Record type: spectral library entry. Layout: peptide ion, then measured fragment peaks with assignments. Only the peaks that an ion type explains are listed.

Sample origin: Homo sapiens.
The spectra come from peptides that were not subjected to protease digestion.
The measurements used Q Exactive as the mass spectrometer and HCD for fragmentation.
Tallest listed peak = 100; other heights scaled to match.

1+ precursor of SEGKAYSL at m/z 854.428
84.081 Th, 29 <K-NH3 immonium>
86.097 Th, 8 <L/I immonium>
136.076 Th, 3 <Y immonium>
186.124 Th, 91 <internal GK>
217.082 Th, 10 <b2>
219.133 Th, 3 <y2>
235.107 Th, 2 <internal AY>
274.102 Th, 7 <b3>
384.188 Th, 11 <b4-H2O>
402.198 Th, 38 <b4>
420.224 Th, 10 <internal GKAY>
435.223 Th, 2 <y4-H2O>
445.240 Th, 12 <a5>
450.231 Th, 2 <internal KAYS>
455.225 Th, 41 <b5-H2O>
473.236 Th, 100 <b5>
581.328 Th, 11 <y5>
608.303 Th, 20 <a6>
618.289 Th, 7 <b6-H2O>
636.298 Th, 97 <b6>
638.350 Th, 32 <y6>
695.334 Th, 2 <a7>
705.318 Th, 8 <b7-H2O>
723.330 Th, 31 <b7>
836.417 Th, 18 <precursor-H2O>
Estimated probability: 0.99

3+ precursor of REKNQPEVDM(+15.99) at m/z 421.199
88.040 Th, 19 <D immonium>
102.055 Th, 39 <E immonium>
166.053 Th, 72 <y1>
217.082 Th, 32 <y2-CH4SO>
256.136 Th, 12 <b4-NH3++>
281.080 Th, 18 <y2>
286.152 Th, 18 <b2>
320.165 Th, 14 <b5-NH3++>
326.171 Th, 13 <internal PEV>
377.202 Th, 13 <b6++>
399.865 Th, 100 <precursor-CH4SO+++>
414.244 Th, 15 <b3>
433.215 Th, 13 <b7-NH3++>
441.196 Th, 15 <internal PEVD>
441.725 Th, 35 <b7++>
491.262 Th, 38 <b8++>
540.262 Th, 12 <b9-NH3++>
542.245 Th, 21 <y5-CH4SO>
548.773 Th, 67 <b9++>
628.353 Th, 12 <a5>
656.347 Th, 42 <b5>
Estimated probability: 0.99

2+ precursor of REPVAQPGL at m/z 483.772
70.066 Th, 47 <P immonium>
72.081 Th, 12 <V immonium>
84.045 Th, 6 <E-H2O immonium>
86.097 Th, 28 <L/I immonium>
101.071 Th, 9 <Q immonium>
102.055 Th, 3 <E immonium>
127.087 Th, 2 <internal PG-CO>
132.102 Th, 13 <y1>
155.081 Th, 24 <internal PG>
189.123 Th, 9 <y2>
200.103 Th, 3 <internal AQ>
268.166 Th, 2 <y3-H2O>
277.158 Th, 4 <b5++>
286.151 Th, 3 <b2>
286.176 Th, 100 <y3>
341.186 Th, 3 <b6++>
396.224 Th, 3 <y4-H2O>
474.766 Th, 2 <precursor-H2O++>
525.318 Th, 3 <a5>
553.310 Th, 18 <b5>
653.372 Th, 24 <a6>
664.343 Th, 4 <b6-NH3>
681.367 Th, 100 <b6>
818.417 Th, 2 <b8-NH3>
835.434 Th, 3 <b8>
Estimated probability: 0.99

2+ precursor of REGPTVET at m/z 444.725
70.066 Th, 52 <P immonium>
72.081 Th, 92 <V immonium>
74.061 Th, 20 <T immonium>
84.045 Th, 20 <E-H2O immonium>
102.055 Th, 70 <y1-H2O>
120.066 Th, 90 <y1>
187.072 Th, 7 <internal EG>
201.124 Th, 3 <internal TV>
229.118 Th, 12 <internal VE>
231.097 Th, 70 <y2-H2O>
249.108 Th, 10 <y2>
262.134 Th, 3 <b5-H2O++>
286.151 Th, 3 <b2>
311.670 Th, 7 <b6-H2O++>
513.274 Th, 11 <a5>
523.262 Th, 29 <b5-H2O>
541.273 Th, 53 <b5>
612.347 Th, 43 <a6>
640.341 Th, 100 <b6>
769.383 Th, 53 <b7>
Estimated probability: 0.95

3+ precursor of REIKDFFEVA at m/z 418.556
90.055 Th, 21 <y1>
102.055 Th, 12 <E immonium>
120.081 Th, 100 <F immonium>
189.124 Th, 5 <y2>
395.216 Th, 6 <b6++>
399.234 Th, 9 <b3>
527.330 Th, 5 <b4>
533.269 Th, 6 <b8++>
642.357 Th, 7 <b5>
Estimated probability: 0.99